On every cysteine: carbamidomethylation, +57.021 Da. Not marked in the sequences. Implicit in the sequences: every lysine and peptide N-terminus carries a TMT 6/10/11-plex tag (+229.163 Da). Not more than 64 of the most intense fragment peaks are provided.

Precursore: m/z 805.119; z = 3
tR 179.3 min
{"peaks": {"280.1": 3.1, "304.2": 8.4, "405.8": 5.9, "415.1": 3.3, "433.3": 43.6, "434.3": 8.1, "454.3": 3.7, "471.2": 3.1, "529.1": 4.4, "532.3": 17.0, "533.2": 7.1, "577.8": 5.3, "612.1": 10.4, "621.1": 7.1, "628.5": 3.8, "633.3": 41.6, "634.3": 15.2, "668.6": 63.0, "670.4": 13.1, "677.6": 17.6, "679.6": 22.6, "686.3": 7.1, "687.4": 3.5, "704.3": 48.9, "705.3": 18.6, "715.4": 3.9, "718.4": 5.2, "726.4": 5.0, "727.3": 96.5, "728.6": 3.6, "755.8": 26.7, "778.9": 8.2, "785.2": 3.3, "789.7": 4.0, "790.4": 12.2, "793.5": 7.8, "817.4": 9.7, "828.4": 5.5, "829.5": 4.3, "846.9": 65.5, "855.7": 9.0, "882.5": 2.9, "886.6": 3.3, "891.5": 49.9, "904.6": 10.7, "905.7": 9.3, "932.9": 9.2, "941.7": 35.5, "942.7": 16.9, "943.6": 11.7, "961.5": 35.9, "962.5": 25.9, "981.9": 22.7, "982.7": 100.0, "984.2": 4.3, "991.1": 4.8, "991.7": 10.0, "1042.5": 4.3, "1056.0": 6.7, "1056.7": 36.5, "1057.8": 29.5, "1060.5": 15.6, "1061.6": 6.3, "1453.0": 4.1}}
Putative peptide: VDLASLLDPSLVGSIATVEER, probability 99%
Chemical formula: C103[13C]4H182N25[15N]O36
Monoisotopic mass: 2412.3315 Da
Share of listed intensity explained: 77%
Backbone bonds with an ion: 14 of 20
Species: Paratrimastix pyriformis
Measured neutral mass: 2412.335 Da
Residues whose order the peaks leave open: V1-A4, L7-D8, P9-S10, E20-R21
What each peak is: 304.2 [y2+] | 433.3 [y3+] | 434.3 [y3+ isotope] | 532.3 [y4+] | 533.2 [y4+ isotope] | 612.1 [b10-H2O++] | 621.1 [b10++] | 628.5 [b4+] | 633.3 [y5+] | 634.3 [y5+ isotope] | 668.6 [b11-H2O++] | 670.4 [y13-H2O++] | 677.6 [b11++] | 679.6 [y13++] | 686.3 [y6-H2O+] | 704.3 [y6+] | 705.3 [y6+ isotope] | 715.4 [b5+] | 727.3 [b12++] | 755.8 [b13++] | 793.5 [y15++] | 817.4 [y7+] | 828.4 [b6+] | 846.9 [b15-H2O++] | 855.7 [b15++] | 886.6 [y8-H2O+] | 891.5 [b16++] | 904.6 [y8+] | 941.7 [b17++ or b7+] | 961.5 [y9+] | 962.5 [y9+ isotope] | 981.9 [b18-H2O++] | 991.1 [b18++] | 1056.7 [b8+] | 1057.8 [b8+ isotope] | 1060.5 [y10+] | 1061.6 [y10+ isotope] | 1453.0 [b12+]

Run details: Origin (species): Paratrimastix pyriformis. Recorded for this sample: material: cells; tmt channels: differential centrifugation subcellular fractions (LOPIT). enzyme=trypsin. These are CID spectra acquired on Orbitrap Fusion. Fragment masses are of low resolution, good to about 0.5 m/z.